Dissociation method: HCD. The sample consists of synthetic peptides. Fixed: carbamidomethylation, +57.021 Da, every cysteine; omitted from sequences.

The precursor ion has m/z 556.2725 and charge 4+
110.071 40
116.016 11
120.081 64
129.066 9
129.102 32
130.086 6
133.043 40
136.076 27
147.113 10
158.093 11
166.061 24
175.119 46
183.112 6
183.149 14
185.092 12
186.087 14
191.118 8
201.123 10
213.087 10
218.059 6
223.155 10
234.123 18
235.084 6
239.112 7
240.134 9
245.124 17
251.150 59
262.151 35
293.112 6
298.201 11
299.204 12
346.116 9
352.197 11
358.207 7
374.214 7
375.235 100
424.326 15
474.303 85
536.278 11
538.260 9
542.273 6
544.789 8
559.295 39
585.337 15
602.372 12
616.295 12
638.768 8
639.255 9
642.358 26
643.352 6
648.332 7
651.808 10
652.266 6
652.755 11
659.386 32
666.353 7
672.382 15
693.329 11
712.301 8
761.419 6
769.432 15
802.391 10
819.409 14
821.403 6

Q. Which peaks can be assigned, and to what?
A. y3+ at 375.235; y4+ at 474.303; b2+ at 251.150; y1+ at 175.119; immonium H at 110.071; immonium C(cam) at 133.043; y2+ at 262.151; y6+ at 659.386; immonium Y at 136.076; y6-NH3+ at 642.358; y2-NH3+ at 245.124; y5-NH3+ at 585.337; y7+ at 819.409; GQ internal at 186.087; b10++ at 616.295; b3+ at 352.197; y1-NH3+ at 158.093; b9++ at 536.278; b12-H2O++ at 693.329; LS internal at 201.123; a2+ at 223.155; b11++ at 651.808; y7-NH3+ at 802.391; b5+ at 538.260; CGQ internal at 346.116; b6+ at 666.353; HT internal at 239.112; y3-NH3+ at 358.207; LS-H2O internal at 183.112; YE internal at 293.112; CG internal at 218.059; b7-H2O+ at 761.419

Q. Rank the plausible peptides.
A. IHTGEKLYECATCGQVLSR (very high)